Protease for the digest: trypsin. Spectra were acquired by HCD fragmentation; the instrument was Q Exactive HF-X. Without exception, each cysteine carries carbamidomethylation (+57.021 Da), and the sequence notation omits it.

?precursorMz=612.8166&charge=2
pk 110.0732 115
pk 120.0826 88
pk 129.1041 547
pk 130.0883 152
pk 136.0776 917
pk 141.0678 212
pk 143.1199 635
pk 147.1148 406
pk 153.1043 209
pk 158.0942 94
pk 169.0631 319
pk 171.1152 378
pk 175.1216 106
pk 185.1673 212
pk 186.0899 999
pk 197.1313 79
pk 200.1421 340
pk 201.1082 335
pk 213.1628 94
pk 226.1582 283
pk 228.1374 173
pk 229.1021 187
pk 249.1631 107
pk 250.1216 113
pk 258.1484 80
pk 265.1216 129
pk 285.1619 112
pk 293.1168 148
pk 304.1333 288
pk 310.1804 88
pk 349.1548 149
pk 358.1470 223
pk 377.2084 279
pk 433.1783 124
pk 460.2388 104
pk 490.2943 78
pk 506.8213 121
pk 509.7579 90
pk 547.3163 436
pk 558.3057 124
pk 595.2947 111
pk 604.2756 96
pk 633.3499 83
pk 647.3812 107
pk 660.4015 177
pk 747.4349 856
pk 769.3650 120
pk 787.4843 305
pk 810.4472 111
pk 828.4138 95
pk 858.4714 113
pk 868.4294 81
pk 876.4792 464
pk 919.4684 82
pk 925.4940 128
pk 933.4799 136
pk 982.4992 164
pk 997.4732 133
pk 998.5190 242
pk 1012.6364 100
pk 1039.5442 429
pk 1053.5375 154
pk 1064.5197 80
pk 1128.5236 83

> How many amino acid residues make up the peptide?
Peptide length = 11 residues.

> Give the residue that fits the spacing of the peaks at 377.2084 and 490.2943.
That is a gap of 113.0859, so it matches leucine or isoleucine (L/I) (residue mass 113.0841).

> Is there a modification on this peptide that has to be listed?
Modifications to report: none.

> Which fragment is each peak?
- y1 +K, 147.1148
- y3 +TE, 377.2084
- y4 +L, 490.2943
- y5 +G, 547.3163
- y6 +L, 660.4015
- y7 +S, 747.4349
- y8 +E, 876.4792
- y9 +Y, 1039.5442
- b2 +AN, 186.0899
- b3 +Y, 349.1548
- y1-H2O, 129.1041
- y1-NH3, 130.0883
- y2-H2O, 258.1484
- y8-H2O, 858.4714
- b2-NH3, 169.0631
- a2, 158.0942
- int LG-CO, 143.1199
- int LG, 171.1152
- int YE-CO, 265.1216
- int YE, 293.1168
- Y immonium, 136.0776

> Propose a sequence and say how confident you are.
ANYESLGLTEK
P(correct): 99%